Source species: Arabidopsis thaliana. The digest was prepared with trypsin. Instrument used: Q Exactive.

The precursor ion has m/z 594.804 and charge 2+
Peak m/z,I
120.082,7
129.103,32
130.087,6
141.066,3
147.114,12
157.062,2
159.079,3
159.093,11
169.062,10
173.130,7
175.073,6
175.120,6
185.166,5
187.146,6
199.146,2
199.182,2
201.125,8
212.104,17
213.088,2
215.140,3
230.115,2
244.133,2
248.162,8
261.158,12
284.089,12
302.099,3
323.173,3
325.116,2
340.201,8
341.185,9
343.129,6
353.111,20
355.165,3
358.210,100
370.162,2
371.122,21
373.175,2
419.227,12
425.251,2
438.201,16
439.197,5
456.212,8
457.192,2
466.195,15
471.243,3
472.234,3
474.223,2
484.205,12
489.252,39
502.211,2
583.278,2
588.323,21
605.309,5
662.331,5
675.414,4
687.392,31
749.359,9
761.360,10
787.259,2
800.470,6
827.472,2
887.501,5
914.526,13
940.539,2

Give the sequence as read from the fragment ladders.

The precursor ion at m/z 594.804 carries charge 2+, so its neutral mass is 1187.593 Da.

Starting from water plus a proton (19.018), the y series reads from the C-terminus:
y1 147.114: +128.096 = K
y2 261.158: +114.044 = N
y3 358.210: +97.052 = P
y4 489.252: +131.042 = M
y5 588.323: +99.071 = V
y6 687.392: +99.069 = V
y7 800.470: +113.078 = L/I
y8 887.501: +87.031 = S
Going from the last y ion to the whole peptide (MH+): 301.10 = a gap that could be D + W

The b ions, taken from the N-terminus, build up from a proton (1.007):
b(n) 302.099: +301.092 = a gap that could be D + W
b(n) 502.211: +200.112 = a gap that could be L/I + S, or T + V

Together the steps give <301.092>SLVVMPNK, with each open stretch written as its mass. Leu and Ile weigh the same, so both are written L.

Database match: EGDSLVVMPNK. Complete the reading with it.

301.092: EGD, 301.091 by calculation
Peptide mass: 1187.586 Da (calculated).

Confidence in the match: very strong, 99%
Fragment matches: y1-18 = 129.103, y1-17 = 130.087, y1 = 147.114, a2 = 159.079, b2-18 = 169.062, int SL-28 = 173.130, int VV = 199.146, int SL = 201.125, int PN = 212.104, y2-17 = 244.133, y2 = 261.158, b3-18 = 284.089, b3 = 302.099, y3-18 = 340.201, y3-17 = 341.185, y3 = 358.210, b4-18 = 371.122, int GDSL = 373.175, y4-18 = 471.243, y4-17 = 472.234, a5 = 474.223, b5-18 = 484.205, y4 = 489.252, b5 = 502.211, b6-18 = 583.278, y5 = 588.323, y6 = 687.392, y7 = 800.470, y8 = 887.501